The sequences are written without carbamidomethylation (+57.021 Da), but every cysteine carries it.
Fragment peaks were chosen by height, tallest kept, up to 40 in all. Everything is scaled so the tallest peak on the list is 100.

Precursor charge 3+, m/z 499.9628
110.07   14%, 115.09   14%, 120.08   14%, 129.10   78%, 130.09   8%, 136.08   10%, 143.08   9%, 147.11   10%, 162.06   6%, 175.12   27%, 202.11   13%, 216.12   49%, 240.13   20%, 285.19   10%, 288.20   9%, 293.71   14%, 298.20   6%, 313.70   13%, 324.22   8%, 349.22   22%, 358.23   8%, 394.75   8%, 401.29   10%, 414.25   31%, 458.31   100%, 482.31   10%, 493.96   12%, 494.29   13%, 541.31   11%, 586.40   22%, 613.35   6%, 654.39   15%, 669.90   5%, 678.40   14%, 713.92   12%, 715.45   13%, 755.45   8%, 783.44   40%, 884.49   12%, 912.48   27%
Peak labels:
- y1 +R, 175.12
- y2 +I, 288.20
- y3 +L, 401.29
- y4 +G, 458.31
- y5 +K, 586.40
- y5^2, 293.71
- y6 +E, 715.45
- y6^2, 358.23
- y11^2, 678.40
- y12^2 +A, 713.92
- b2 +AA, 143.08
- b5 +IRE, 541.31
- b6 +L, 654.39
- b7 +E, 783.44
- b8 +E, 912.48
- y5-NH3^2, 285.19
- y6-H2O^2, 349.22
- y10-NH3^2, 613.35
- a2, 115.09
- a7, 755.45
- a8, 884.49
- p-H2O^3, 493.96
- p-H2O^3 isotope, 494.29
Top candidate: AAIRELEEKGLIR - 0.99
Monoisotopic mass: 1496.8675 Da
Precursor mass error: -0.6 ppm
Share of listed intensity explained: 58%
Cleavages seen: 10 of 12
Protein's organism: Ectocarpus siliculosus
Observed mass: 1496.867 Da

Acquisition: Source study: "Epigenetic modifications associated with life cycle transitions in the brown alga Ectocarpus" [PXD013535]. Sample: Ectocarpus siliculosus. Sample conditions: strain: Ec32; material: histones from isolated nuclei; extract: acid-extracted histones, SDS-PAGE gel band, protease digest. The sample was digested using trypsin. MS/MS on Q Exactive HF-X, fragmentation by HCD.